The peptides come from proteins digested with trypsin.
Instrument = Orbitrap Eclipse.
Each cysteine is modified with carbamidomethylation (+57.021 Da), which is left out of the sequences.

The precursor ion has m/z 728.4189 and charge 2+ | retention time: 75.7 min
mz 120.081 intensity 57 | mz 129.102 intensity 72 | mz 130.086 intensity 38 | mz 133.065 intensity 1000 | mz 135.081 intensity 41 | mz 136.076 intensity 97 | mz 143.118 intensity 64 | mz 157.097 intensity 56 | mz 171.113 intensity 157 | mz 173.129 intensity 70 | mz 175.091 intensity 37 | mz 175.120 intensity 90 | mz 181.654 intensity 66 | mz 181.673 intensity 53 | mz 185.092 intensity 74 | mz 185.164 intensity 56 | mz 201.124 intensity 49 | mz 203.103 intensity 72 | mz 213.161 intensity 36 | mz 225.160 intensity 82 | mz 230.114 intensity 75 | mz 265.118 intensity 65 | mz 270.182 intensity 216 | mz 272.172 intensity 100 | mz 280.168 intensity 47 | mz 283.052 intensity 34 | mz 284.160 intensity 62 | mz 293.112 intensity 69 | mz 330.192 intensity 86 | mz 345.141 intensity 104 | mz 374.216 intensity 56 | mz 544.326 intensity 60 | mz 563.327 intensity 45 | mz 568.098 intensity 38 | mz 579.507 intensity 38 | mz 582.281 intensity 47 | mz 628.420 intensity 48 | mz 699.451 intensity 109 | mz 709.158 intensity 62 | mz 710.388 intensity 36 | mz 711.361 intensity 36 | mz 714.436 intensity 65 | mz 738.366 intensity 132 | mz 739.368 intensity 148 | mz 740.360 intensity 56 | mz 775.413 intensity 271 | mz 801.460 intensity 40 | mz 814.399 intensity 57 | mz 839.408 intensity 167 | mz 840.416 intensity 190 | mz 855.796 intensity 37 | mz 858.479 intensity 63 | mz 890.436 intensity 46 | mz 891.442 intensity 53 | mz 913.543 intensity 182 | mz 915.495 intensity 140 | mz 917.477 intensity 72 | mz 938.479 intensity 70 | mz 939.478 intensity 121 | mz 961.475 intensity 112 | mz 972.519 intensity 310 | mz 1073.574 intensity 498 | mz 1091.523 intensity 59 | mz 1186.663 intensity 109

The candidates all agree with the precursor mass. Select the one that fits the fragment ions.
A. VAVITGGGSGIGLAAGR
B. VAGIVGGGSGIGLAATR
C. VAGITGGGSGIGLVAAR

VAVITGGGSGIGLAAGR, option A.

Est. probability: 0.99
What each peak is:
1073.57 → y13
972.52 → y12
270.18 → b3
171.11 → b2
915.50 → y11
1186.66 → y14
175.12 → y1
714.44 → y8
143.12 → a2
858.48 → y10
544.33 → y6
374.22 → y4
801.46 → y9